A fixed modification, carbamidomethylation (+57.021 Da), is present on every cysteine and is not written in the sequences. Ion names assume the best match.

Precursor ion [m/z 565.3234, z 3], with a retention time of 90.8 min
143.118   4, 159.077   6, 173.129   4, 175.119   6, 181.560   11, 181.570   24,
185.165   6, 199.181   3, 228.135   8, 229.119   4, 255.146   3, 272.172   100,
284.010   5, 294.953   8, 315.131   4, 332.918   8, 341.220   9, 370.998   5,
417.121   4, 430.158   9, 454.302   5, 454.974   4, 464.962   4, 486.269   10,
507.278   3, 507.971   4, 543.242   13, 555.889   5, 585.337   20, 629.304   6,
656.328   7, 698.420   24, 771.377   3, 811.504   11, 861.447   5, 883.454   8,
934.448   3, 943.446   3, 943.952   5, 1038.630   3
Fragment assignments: 175.119 y1 +R; 272.172 y2 +P; 486.269 y4 +VD; 585.337 y5 +V; 698.420 y6 +L; 811.504 y7 +I; 1038.630 y9 +GK(ac); 315.131 b3 +DAQ; 430.158 b4 +D; 543.242 b5 +L; 656.328 b6 +I; 883.454 b8 +GK(ac); 255.146 y2-NH3; 159.077 a2; 228.135 internal-GK(ac); 229.119 internal-DL; 341.220 internal-IGK(ac); 454.302 internal-LIGK(ac); 143.118 K(ac) immonium
Possible identities:
  DAQDLIGK(ac)ILVVDPR, 99%
Modified residues: acetylation on K8 | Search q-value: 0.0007 | Species: Saccharomyces cerevisiae | Precursor neutral mass: 1692.948 Da | Order not fixed by the main ion series: D1-Q3, G7-K8, V12-D13

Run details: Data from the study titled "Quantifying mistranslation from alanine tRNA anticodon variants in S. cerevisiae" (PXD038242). Sample source (organism): Saccharomyces cerevisiae. Sample conditions: material: cells; medium: medium lacking leucine and uracil. The enzyme used for digestion was trypsin. Data were collected with HCD fragmentation on Orbitrap Eclipse.